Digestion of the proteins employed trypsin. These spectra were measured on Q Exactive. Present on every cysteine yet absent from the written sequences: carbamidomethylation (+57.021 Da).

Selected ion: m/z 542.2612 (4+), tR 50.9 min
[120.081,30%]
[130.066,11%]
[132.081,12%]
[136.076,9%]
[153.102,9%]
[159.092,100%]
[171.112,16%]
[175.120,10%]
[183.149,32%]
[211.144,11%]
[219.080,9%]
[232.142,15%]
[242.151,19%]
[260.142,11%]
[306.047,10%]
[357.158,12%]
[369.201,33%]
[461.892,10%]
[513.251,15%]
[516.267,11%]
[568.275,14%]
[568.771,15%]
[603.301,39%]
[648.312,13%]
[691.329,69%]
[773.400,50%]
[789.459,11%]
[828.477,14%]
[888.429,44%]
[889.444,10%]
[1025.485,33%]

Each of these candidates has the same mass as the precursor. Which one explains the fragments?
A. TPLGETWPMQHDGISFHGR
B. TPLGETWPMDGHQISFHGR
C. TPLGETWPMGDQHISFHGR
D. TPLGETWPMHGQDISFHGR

Answer: A, TPLGETWPMQHDGISFHGR.

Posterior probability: 99%
Ions assigned: immonium W = 159.092; y12²⁺ = 691.329; y7 = 773.400; y8 = 888.429; y5 = 603.301; y9 = 1025.485; y3 = 369.201; internal-PL-CO = 183.149; immonium F = 120.081; a2 = 171.112; y9²⁺ = 513.251; y2 = 232.142; y10-NH3²⁺ = 568.771; y10-H2O²⁺ = 568.275; internal-PMQ = 357.158; internal-PL = 211.144; y4 = 516.267; y1 = 175.120